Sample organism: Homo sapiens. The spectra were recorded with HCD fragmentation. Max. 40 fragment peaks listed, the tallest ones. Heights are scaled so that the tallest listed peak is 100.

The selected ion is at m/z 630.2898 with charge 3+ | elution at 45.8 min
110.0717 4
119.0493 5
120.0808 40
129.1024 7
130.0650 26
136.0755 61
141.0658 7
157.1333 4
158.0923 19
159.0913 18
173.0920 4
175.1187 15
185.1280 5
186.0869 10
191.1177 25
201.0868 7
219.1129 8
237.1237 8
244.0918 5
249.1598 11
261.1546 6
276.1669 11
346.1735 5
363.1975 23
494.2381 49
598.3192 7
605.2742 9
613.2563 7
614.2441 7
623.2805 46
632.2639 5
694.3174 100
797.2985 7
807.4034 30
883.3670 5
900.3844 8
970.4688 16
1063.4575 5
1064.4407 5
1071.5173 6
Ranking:
1. NATTNEWTYIAEMSTR via the M+1 peak (0.90)
Matched intensity: 72%
Cleavages seen: 10 of 15
Source protein: Kelch-like protein 2 (KLHL2, O95198)
Protein positions: 470-485
Protein's organism: Homo sapiens
Annotation:
mz,ion
136.0755,imm(Y)
157.1333,internal IA-CO
158.0923,a2
159.0913,imm(W)
173.0920,internal AT
175.1187,y1
185.1280,internal IA
186.0869,b2
201.0868,internal AE
244.0918,internal NE
276.1669,y2
346.1735,y3-NH3
363.1975,y3
494.2381,y4
605.2742,y5-H2O
613.2563,b6-H2O
614.2441,b6-NH3
623.2805,y5
694.3174,y6
807.4034,y7
900.3844,b8-H2O
970.4688,y8
1071.5173,y9